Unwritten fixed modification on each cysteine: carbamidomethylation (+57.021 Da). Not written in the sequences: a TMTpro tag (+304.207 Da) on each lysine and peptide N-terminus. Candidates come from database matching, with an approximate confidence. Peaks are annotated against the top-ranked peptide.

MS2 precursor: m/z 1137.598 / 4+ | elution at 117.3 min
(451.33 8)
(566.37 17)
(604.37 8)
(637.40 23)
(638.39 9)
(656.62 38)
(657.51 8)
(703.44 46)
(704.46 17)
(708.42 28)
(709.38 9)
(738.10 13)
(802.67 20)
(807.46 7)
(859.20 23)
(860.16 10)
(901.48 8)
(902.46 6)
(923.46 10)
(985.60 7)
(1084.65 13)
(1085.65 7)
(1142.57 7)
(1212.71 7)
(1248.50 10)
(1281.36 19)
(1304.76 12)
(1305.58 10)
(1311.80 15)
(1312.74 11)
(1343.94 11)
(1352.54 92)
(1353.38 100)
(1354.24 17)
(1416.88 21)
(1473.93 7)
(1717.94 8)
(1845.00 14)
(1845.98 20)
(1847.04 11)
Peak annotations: 451.33 is y1, 566.37 is y2, 637.40 is y3, 708.42 is y4, 807.46 is y5, 1352.54 is y23²⁺, 1845.98 is y31²⁺, 604.37 is b3, 703.44 is b4, 985.60 is b7, 1084.65 is b8, 1212.71 is b9, 1311.80 is b10, 656.62 is b10²⁺, 738.10 is b11²⁺, 802.67 is b12²⁺, 859.20 is b13²⁺, 1845.00 is b14, 638.39 is y3 isotope, 704.46 is b4 isotope, 709.38 is y4 isotope, 1085.65 is b8 isotope, 1312.74 is b10 isotope
Candidates: {"AIDVPGQVQVYELQPSNLEADQPLQAIMEMGAVAADK": 0.90}
Modified residues: only the fixed ones
Calculated monoisotopic mass: 4546.3584 Da
Share of listed intensity explained: 62%
Cleavages seen: 16 of 36
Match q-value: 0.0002
Neutral mass: 4546.363 Da

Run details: Sample source (organism): Homo sapiens. Conditions of this sample: material: retina (macular punch inferior to fovea); mixed in multiplex: post-mortem interval 12 h and 18 h, 7 donors; fraction: high pH fraction 27% acetonitrile. The sample was digested using trypsin. Recorded with CID fragmentation (instrument: Orbitrap Eclipse). Fragment masses are of low resolution, good to about 0.5 m/z.